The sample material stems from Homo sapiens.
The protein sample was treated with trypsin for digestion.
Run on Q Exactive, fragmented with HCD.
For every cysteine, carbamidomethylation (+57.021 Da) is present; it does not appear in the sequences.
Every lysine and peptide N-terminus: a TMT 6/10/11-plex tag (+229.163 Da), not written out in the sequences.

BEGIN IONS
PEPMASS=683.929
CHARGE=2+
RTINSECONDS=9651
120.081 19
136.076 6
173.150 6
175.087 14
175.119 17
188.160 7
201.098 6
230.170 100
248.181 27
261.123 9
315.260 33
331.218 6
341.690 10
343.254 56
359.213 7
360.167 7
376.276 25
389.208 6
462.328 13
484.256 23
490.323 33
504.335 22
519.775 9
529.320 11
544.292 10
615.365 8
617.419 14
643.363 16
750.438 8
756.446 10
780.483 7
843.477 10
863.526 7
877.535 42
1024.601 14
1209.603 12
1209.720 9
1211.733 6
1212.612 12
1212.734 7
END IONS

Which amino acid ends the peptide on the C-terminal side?
Lysine, symbol K.

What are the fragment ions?
m/z 376.276: y1
m/z 504.335: y2
m/z 617.419: y3
m/z 780.483: y4
m/z 877.535: y5
m/z 1024.601: y6
m/z 343.254: b1
m/z 490.323: b2
m/z 750.438: b4
m/z 863.526: b5
m/z 315.260: a1
m/z 462.328: a2
m/z 261.123: internal PY
m/z 120.081: imm F
m/z 136.076: imm Y
m/z 230.170: whole tag

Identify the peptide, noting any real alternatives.
1. LFPYIQK | confident

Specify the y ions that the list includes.
y1, y2, y3, y4, y5 and y6.

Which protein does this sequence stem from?
HEAT repeat-containing protein 1 (HEATR1, Q9H583), residues 242 to 248.

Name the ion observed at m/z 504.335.
m/z 504.335 is due to y2, that is, the last 2 residues (QK), charge 1+.

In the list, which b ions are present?
b1, b2, b4 and b5.